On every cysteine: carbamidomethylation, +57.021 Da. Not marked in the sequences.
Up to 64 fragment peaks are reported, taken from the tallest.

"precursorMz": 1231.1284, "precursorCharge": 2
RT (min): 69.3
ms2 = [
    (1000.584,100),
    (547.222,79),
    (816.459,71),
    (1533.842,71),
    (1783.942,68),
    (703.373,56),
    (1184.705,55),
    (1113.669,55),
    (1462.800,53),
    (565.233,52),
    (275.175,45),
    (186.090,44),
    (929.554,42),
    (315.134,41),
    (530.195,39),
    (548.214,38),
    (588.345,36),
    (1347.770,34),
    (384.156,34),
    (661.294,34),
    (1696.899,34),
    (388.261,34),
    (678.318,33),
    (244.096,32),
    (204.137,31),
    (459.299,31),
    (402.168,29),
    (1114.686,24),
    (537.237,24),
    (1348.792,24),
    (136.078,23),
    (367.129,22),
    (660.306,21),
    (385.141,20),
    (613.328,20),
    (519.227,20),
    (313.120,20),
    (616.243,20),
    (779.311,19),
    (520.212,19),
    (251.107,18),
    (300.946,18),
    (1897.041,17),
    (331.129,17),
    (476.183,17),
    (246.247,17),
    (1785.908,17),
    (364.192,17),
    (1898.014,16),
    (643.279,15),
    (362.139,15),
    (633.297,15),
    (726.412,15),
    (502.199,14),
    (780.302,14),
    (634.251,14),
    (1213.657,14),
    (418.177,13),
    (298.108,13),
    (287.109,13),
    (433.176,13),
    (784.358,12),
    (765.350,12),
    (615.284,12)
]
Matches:
  ANESYISYADYAIAIIDEALAGK, firm
Mods: none
Chemical formula: C111H169N25O38
Theoretical neutral mass: 2460.2060 Da
Precursor mass error: +14.7 ppm
Matched intensity: 70%
Bond coverage: 19 of 22
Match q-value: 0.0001
Protein: NAD(P)-dependent oxidoreductase (BTBSAS_10138, A0A1D2LC33)
Residues: 175-197
Organism: Brochothrix thermosphacta
Order taken from the database: A1-N2, A14-I15, G22-K23
Peak assignments: 136.078: immonium Y; 186.090: b2; 204.137: y2; 244.096: internal NE; 251.107: internal SY; 275.175: y3; 298.108: b3-NH3; 313.120: internal NES-H2O; 315.134: b3; 331.129: internal NES; 364.192: internal SYI; 384.156: b4-H2O; 385.141: b4-NH3; 388.261: y4; 402.168: b4; 459.299: y5; 537.237: a5; 547.222: b5-H2O; 565.233: b5; 588.345: y6; 660.306: b6-H2O; 661.294: b6-NH3; 678.318: b6; 703.373: y7; 765.350: b7; 816.459: y8; 1000.584: y10; 1113.669: y11; 1184.705: y12; 1347.770: y13; 1462.800: y14; 1533.842: y15; 1696.899: y16; 1783.942: y17

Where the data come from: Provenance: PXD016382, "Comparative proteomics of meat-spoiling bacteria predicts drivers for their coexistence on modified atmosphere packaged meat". Conditions of this sample: material: bacterial cells; medium: meat simulation medium; time: exponential growth phase. Protease used: trypsin. These are HCD spectra acquired on Q Exactive HF-X.